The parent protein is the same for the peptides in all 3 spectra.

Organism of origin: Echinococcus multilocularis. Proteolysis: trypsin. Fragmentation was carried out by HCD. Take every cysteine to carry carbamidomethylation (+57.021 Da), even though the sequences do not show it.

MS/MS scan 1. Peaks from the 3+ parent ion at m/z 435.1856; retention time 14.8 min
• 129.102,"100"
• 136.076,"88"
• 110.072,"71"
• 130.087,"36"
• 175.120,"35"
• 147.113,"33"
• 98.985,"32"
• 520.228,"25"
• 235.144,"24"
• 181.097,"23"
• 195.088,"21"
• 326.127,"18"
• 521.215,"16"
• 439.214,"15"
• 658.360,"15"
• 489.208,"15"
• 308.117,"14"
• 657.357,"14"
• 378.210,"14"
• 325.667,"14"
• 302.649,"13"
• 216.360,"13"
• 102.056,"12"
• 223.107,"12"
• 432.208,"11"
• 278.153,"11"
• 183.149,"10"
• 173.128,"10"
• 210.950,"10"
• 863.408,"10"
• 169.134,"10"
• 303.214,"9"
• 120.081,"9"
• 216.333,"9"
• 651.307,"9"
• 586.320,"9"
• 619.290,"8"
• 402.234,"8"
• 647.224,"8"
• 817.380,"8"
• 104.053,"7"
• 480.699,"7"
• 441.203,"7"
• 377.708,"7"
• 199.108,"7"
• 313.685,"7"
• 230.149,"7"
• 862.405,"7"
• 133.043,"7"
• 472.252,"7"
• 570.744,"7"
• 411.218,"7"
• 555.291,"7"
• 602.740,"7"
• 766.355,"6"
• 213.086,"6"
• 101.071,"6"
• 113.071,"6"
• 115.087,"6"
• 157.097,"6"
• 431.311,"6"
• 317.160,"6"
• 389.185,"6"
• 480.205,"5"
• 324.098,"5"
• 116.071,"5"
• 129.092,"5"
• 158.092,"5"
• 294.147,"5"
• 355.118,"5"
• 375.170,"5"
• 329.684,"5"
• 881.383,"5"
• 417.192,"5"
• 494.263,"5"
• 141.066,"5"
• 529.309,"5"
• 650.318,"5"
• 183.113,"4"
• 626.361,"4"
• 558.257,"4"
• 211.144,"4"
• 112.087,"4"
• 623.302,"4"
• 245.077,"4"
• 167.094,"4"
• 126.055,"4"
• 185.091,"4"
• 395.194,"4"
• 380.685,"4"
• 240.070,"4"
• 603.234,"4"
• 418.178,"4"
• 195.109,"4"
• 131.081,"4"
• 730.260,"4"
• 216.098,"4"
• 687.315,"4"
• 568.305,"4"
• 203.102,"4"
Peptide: VYCGHEYTM[Oxidation]K
Assignment confidence: firm
Other contenders: n/a
Peaks accounted for: 102.056 E immonium | 104.053 M immonium | 110.072 H immonium | 129.102 y1-H2O | 130.087 y1-NH3 | 133.043 C(cam) immonium | 136.076 Y immonium | 147.113 y1 | 230.149 y2-CH4SO | 235.144 a2 | 294.147 y2 | 355.118 internal CGH | 395.194 y3 | 489.208 y8-CH4SO²⁺ | 494.263 y4-CH4SO | 521.215 y8²⁺ | 558.257 y4 | 570.744 y9-CH4SO²⁺ | 602.740 y9²⁺ | 623.302 y5-CH4SO | 817.380 y7-CH4SO | 881.383 y7

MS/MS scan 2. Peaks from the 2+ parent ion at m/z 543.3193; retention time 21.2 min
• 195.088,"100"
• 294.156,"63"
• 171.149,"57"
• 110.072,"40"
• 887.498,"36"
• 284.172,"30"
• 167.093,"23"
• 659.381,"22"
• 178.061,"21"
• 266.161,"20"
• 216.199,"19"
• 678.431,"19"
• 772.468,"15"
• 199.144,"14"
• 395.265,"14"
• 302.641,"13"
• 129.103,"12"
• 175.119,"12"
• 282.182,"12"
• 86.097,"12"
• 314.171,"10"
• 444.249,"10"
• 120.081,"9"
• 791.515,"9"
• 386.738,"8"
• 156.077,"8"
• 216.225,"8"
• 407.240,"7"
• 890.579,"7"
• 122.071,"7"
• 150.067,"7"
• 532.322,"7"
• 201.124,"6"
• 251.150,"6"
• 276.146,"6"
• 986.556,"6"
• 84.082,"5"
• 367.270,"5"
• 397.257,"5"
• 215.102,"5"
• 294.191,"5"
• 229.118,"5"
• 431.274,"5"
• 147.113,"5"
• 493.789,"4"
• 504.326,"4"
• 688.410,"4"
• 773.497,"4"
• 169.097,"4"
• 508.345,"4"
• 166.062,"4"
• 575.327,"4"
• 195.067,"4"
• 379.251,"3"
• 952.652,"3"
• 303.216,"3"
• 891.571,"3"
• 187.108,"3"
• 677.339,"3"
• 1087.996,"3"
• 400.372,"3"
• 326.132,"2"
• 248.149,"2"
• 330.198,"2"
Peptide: VVDLDLQKR
Assignment confidence: firm
Other contenders: n/a
Peaks accounted for: 84.082 K-NH3 immonium | 86.097 L/I immonium | 171.149 a2 | 175.119 y1 | 199.144 b2 | 303.216 y2 | 314.171 b3 | 330.198 y5²⁺ | 386.738 y6²⁺ | 431.274 y3 | 444.249 y7²⁺ | 493.789 y8²⁺ | 659.381 y5 | 772.468 y6 | 887.498 y7 | 986.556 y8
Apparently also in the isolation window: GHVLPALIHK [z=2] - 147.113 y1 | 195.088 b2 | 284.172 y2 | 294.156 b3 | 397.257 y3 | 407.240 b4 | 575.327 b6 | 678.431 y6 | 688.410 b7 | 791.515 y7 | 890.579 y8

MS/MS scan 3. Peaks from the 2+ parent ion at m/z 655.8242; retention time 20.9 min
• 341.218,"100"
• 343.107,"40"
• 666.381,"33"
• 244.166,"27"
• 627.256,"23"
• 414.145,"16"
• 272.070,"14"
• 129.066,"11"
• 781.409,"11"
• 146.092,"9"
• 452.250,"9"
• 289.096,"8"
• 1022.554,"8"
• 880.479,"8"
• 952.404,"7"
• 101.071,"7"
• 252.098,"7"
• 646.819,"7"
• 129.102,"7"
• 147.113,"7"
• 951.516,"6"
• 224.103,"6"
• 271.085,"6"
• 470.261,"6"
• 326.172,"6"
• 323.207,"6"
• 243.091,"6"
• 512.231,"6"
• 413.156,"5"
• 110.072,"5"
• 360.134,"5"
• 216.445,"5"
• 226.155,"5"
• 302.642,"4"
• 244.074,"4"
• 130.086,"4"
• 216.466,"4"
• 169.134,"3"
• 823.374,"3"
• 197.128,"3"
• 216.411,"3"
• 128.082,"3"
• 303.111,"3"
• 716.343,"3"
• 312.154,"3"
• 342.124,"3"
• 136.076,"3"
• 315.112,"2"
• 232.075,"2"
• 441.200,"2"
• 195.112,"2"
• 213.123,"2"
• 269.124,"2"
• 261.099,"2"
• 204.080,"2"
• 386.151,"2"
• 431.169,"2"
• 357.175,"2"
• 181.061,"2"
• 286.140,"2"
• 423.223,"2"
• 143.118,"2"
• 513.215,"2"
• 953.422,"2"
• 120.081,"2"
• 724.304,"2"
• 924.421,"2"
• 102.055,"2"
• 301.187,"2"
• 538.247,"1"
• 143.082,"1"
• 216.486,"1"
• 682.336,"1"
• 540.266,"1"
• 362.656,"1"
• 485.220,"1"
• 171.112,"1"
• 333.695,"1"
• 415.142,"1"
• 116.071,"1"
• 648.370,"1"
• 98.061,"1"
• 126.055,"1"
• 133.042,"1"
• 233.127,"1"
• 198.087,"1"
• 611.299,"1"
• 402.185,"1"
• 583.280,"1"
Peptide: QCAAVDPVEPPK
Assignment confidence: firm
Other contenders: n/a
Peaks accounted for: 101.071 a1 | 102.055 E immonium | 129.102 y1-H2O | 130.086 y1-NH3 | 133.042 C(cam) immonium | 143.082 internal AA | 143.118 internal AV-CO | 147.113 y1 | 169.134 internal PV-CO | 171.112 internal AV | 195.112 internal PP | 197.128 internal PV | 204.080 internal CA-CO | 226.155 y2-H2O | 232.075 internal CA | 244.166 y2 | 261.099 a2 | 271.085 b2-H2O | 272.070 b2-NH3 | 286.140 internal AVD | 289.096 b2 | 303.111 internal CAA | 312.154 internal VDP | 323.207 y3-H2O | 326.172 internal PVE | 333.695 y6²⁺ | 341.218 y3 | 342.124 b3-H2O | 343.107 b3-NH3 | 357.175 internal AAVD | 360.134 b3 | 413.156 b4-H2O | 414.145 b4-NH3 | 423.223 internal PVEP | 431.169 b4 | 441.200 internal DPVE | 452.250 y4-H2O | 470.261 y4 | 512.231 b5-H2O | 513.215 b5-NH3 | 583.280 y11-NH3²⁺ | 627.256 b6-H2O | 646.819 prec-H2O²⁺ | 648.370 y6-H2O | 666.381 y6 | 724.304 b7-H2O | 781.409 y7 | 823.374 b8-H2O | 880.479 y8 | 951.516 y9 | 1022.554 y10

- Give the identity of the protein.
  hydroxyacylglutathione hydrolase (EmuJ_000704000, A0A068Y8E0).

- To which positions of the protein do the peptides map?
  QCAAVDPVEPPK (46-57), VYCGHEYTMK (192-201), VVDLDLQKR (250-258).

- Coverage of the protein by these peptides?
  11% (31 of 278 residues).